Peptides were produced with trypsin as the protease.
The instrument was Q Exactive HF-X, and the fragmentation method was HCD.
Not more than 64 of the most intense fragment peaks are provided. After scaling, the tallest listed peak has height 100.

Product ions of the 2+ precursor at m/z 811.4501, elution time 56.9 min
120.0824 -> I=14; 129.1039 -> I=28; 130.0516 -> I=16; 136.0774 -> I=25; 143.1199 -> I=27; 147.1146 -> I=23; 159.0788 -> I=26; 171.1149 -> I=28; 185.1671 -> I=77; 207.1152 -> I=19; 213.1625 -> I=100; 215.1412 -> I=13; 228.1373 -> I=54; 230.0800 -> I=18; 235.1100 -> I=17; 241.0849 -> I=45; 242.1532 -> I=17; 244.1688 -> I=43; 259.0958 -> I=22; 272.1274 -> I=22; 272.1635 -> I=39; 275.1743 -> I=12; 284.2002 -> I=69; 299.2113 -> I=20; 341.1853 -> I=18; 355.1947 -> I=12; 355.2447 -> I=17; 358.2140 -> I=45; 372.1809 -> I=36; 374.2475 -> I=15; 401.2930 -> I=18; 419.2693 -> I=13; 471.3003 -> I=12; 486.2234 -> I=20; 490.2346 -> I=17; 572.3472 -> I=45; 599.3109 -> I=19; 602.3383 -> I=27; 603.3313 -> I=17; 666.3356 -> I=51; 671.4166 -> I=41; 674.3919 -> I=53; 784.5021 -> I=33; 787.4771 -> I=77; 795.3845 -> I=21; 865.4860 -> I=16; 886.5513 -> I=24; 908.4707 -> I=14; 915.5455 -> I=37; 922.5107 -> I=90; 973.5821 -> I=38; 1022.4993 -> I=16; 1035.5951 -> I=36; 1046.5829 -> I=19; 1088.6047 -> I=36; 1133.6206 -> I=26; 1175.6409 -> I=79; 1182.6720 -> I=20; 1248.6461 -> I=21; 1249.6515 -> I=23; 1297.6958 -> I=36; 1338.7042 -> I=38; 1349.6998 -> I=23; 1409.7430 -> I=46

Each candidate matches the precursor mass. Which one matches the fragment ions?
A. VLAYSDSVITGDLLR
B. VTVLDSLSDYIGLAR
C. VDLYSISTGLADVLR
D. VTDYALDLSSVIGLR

A, i.e. VLAYSDSVITGDLLR. Match counts for b and y ions: 11 for A, 0 for B, 0 for C and 1 for D.

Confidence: 90%
Fragment matches: 401.2930 y3+ | 674.3919 y6+ | 787.4771 y7+ | 886.5513 y8+ | 973.5821 y9+ | 1088.6047 y10+ | 1175.6409 y11+ | 1338.7042 y12+ | 1409.7430 y13+ | 213.1625 b2+ | 284.2002 b3+ | 185.1671 a2+ | 272.1635 internal ITG | 136.0774 imm. Y